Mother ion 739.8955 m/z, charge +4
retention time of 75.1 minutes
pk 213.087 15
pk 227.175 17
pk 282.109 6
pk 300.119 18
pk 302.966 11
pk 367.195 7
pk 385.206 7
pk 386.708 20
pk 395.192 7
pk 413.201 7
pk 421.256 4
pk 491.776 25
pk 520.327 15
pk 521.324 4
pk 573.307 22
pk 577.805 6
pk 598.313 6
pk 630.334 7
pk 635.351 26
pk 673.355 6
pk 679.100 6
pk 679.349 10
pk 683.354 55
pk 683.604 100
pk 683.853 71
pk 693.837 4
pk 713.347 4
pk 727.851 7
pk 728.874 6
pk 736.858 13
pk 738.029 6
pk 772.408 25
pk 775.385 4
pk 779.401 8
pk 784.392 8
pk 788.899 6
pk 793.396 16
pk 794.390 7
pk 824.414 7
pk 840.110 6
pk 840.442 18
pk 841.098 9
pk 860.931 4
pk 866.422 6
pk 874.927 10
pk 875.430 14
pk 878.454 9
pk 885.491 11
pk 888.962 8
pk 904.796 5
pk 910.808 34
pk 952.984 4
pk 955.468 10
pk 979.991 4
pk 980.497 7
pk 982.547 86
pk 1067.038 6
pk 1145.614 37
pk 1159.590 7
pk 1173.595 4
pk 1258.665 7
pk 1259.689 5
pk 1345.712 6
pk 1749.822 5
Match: LIPDSIGKDIEKACQSIYPLHDVFVR [near certain]
Mods: none
Calculated mass: 2955.5528 Da
Precursor mass error: +0.0 ppm
Backbone bonds with an ion: 16 of 25
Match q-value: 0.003
From protein: Small ribosomal subunit protein eS1 (RPS3A, P61247)
Organism: Homo sapiens
Precursor neutral mass: 2955.553 Da
Residues whose order the peaks leave open: S5-I6, G7-K8, D9-I10, E11-K12, C14-Q15, S16-I17, F24-R26
Assignments:
pk 213.087 15 = int PD
pk 227.175 17 = b2
pk 282.109 6 = int PDS-H2O
pk 300.119 18 = int PDS
pk 302.966 11 = n/a
pk 367.195 7 = n/a
pk 385.206 7 = n/a
pk 386.708 20 = y6++
pk 395.192 7 = n/a
pk 413.201 7 = int IPDS
pk 421.256 4 = y3
pk 491.776 25 = y8++
pk 520.327 15 = y4
pk 521.324 4 = n/a
pk 573.307 22 = y9++
pk 577.805 6 = n/a
pk 598.313 6 = n/a
pk 630.334 7 = n/a
pk 635.351 26 = y5
pk 673.355 6 = y11++
pk 679.100 6 = n/a
pk 679.349 10 = n/a
pk 683.354 55 = y24++++
pk 683.604 100 = y24++++ 13C
pk 683.853 71 = y24++++ 13C2
pk 693.837 4 = n/a
pk 713.347 4 = n/a
pk 727.851 7 = n/a
pk 728.874 6 = y12-NH3++
pk 736.858 13 = n/a
pk 738.029 6 = n/a
pk 772.408 25 = y6
pk 775.385 4 = n/a
pk 779.401 8 = n/a
pk 784.392 8 = n/a
pk 788.899 6 = y13++
pk 793.396 16 = n/a
pk 794.390 7 = n/a
pk 824.414 7 = y14++
pk 840.110 6 = y22+++
pk 840.442 18 = n/a
pk 841.098 9 = n/a
pk 860.931 4 = n/a
pk 866.422 6 = n/a
pk 874.927 10 = n/a
pk 875.430 14 = n/a
pk 878.454 9 = y23+++
pk 885.491 11 = y7
pk 888.962 8 = n/a
pk 904.796 5 = n/a
pk 910.808 34 = y24+++
pk 952.984 4 = y16++
pk 955.468 10 = n/a
pk 979.991 4 = n/a
pk 980.497 7 = n/a
pk 982.547 86 = y8
pk 1067.038 6 = y18++
pk 1145.614 37 = y9
pk 1159.590 7 = y20++
pk 1173.595 4 = n/a
pk 1258.665 7 = n/a
pk 1259.689 5 = n/a
pk 1345.712 6 = y11
pk 1749.822 5 = n/a

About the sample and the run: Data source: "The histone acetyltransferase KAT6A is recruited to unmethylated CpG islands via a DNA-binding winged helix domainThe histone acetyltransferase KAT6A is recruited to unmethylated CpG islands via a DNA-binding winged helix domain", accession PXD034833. The sample material stems from Homo sapiens. Affinity purification–mass spectrometry to identify interaction partners of the histone acetyltransferase KAT6A. FLAG-HA-tagged wild-type KAT6A, a winged helix WH1 KQ-AA DNA-binding mutant and a FLAG-HA-GFP control were stably expressed in HEK293 cells and immunoprecipitated, in biological triplicates. Conditions of this sample: strain: HEK293; material: cells; extract: FLAG immunoprecipitation. Protease: trypsin. Fragmentation: HCD; instrument: Q Exactive HF.